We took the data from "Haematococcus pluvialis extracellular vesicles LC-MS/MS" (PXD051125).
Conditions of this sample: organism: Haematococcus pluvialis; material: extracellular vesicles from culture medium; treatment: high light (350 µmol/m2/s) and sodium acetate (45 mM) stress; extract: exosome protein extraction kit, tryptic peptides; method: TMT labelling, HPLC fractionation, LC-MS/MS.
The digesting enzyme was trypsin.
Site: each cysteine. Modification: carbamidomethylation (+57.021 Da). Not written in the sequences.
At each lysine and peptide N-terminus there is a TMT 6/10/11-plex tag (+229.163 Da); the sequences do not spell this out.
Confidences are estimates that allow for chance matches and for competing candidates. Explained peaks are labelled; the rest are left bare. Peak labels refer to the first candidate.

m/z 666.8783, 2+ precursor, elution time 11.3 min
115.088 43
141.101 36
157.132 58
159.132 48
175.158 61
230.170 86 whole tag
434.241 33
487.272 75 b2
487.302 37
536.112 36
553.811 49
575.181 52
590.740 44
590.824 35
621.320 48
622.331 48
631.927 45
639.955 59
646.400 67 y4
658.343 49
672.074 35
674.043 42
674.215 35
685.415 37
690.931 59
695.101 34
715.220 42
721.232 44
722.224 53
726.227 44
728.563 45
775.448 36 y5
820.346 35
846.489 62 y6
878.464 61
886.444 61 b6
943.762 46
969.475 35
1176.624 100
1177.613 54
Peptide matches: {"QEAEQAAK": "95%"}
Formula: C51[13C]8H99N13[15N]2O19 | Calculated monoisotopic mass: 1331.7451 Da | Share of listed intensity explained: 20% | From protein: Glutaminase (HaLaN_27797, A0A6A0ABA5) | Location: 99-106